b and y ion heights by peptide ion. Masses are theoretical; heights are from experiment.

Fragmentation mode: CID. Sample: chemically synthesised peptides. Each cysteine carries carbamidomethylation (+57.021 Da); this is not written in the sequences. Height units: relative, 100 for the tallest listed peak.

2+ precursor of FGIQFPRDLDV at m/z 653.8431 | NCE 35
205.097	3	b2+
233.113	5	y2+
318.181	11	b3+
446.240	22	b4+
481.248	6	b8++
495.256	6	y8++
537.790	11	b9++
551.798	17	y9++
580.309	2	y10++
593.308	32	b5+
595.304	100	b10++
617.325	8	y5+
690.361	3	b6+
714.378	89	y6+
846.462	2	b7+
861.446	67	y7+
961.489	6	b8+
989.505	32	y8+
1074.573	12	b9+
1102.589	2	y9+
1159.611	2	y10+
1189.600	2	b10+

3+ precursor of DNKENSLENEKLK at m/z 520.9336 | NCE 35
230.077	7	b2+
260.197	10	y2+
316.192	14	y5++
344.648	10	b6++
380.714	14	y6++
388.292	17	y3+
437.256	17	y7++
465.712	14	b8++
480.772	17	y8++
487.215	10	b4+
537.793	10	y9++
587.255	7	b10++
601.258	10	b5+
602.314	59	y10++
631.377	69	y5+
651.302	7	b11++
666.362	45	y11++
688.290	41	b6+
707.844	34	b12++
723.383	10	y12++
760.420	100	y6+
801.374	10	b7+
873.504	7	y7+
930.416	3	b8+

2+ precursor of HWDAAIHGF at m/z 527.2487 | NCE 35
166.086	4	y1+
237.129	4	y4++
324.146	2	b2+
360.167	2	y3+
416.198	4	b7++
444.709	100	b8++
694.331	4	b6+
730.352	2	y7+
888.411	4	b8+
916.431	1	y8+

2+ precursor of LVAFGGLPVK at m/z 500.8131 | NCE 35
147.113	1	y1+
213.160	25	b2+
284.197	12	b3+
285.684	2	y6++
343.234	11	y3+
359.218	2	y7++
394.737	6	y8++
431.265	9	b4+
444.271	4	y9++
456.318	4	y4+
488.287	5	b5+
513.340	6	y5+
545.308	2	b6+
570.361	26	y6+
658.392	12	b7+
717.429	23	y7+
755.445	2	b8+
788.466	100	y8+
854.513	6	b9+
887.535	2	y9+

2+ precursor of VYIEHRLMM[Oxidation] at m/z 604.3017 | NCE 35
263.139	34	b2+
297.094	12	y2+
352.173	12	y5++
376.223	10	b3+
399.716	5	b6++
410.178	3	y3+
416.694	5	y6++
456.259	22	b7++
473.236	100	y7++
505.266	7	b4+
521.779	57	b8++
554.768	41	y8++
566.279	28	y4+
642.325	9	b5+
703.338	60	y5+
798.426	14	b6+
832.380	48	y6+
911.510	14	b7+
945.464	45	y7+
1042.550	17	b8+

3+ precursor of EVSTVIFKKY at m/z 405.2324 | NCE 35
182.081	6	y1+
293.173	4	y4++
310.176	2	y2+
349.715	16	y5++
399.250	24	y6++
449.773	24	y7++
493.289	100	y8++
516.266	2	b5+

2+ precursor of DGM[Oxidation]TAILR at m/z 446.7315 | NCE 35
173.056	2	b2+
175.119	23	y1+
288.203	66	y2+
320.091	28	b3+
360.707	38	y6++
389.218	10	y7++
401.287	82	y3+
421.139	21	b4+
472.324	52	y4+
492.176	26	b5+
573.372	100	y5+
605.260	22	b6+
718.344	14	b7+
720.407	3	y6+

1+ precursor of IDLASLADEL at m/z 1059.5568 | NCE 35
413.239	1	b4+
447.209	1	y4+
500.271	6	b5+
560.293	7	y5+
613.356	16	b6+
647.325	12	y6+
684.393	17	b7+
718.362	4	y7+
799.420	28	b8+
831.446	11	y8+
928.462	100	b9+
946.473	5	y9+

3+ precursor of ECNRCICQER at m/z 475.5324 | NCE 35
175.119	2	y1+
280.616	11	b4++
290.081	1	b2+
296.629	15	y4++
304.162	6	y2+
353.171	5	y5++
417.173	3	b6++
432.220	29	y3+
433.186	11	y6++
497.189	1	b7++
511.237	5	y7++
560.225	2	b4+
568.258	18	y8++
592.251	100	y4+
648.274	1	y9++
705.335	6	y5+
865.365	1	y6+

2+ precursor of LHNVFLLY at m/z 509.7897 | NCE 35
182.081	40	y1+
295.165	24	y2+
362.711	5	b6++
408.249	5	y3+
419.253	57	b7++
464.262	9	b4+
555.318	7	y4+
611.330	9	b5+
724.414	40	b6+
837.498	100	b7+

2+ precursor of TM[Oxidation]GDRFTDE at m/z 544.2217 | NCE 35
249.090	22	b2+
263.087	26	y2+
306.112	2	b3+
362.658	1	b6++
364.135	8	y3+
413.182	6	b7++
420.180	2	y7++
421.139	4	b4+
470.695	100	b8++
493.698	9	y8++
511.203	11	y4+
577.240	10	b5+
667.305	8	y5+
724.308	15	b6+
782.332	6	y6+
825.356	35	b7+
839.353	98	y7+
940.383	19	b8+
986.388	3	y8+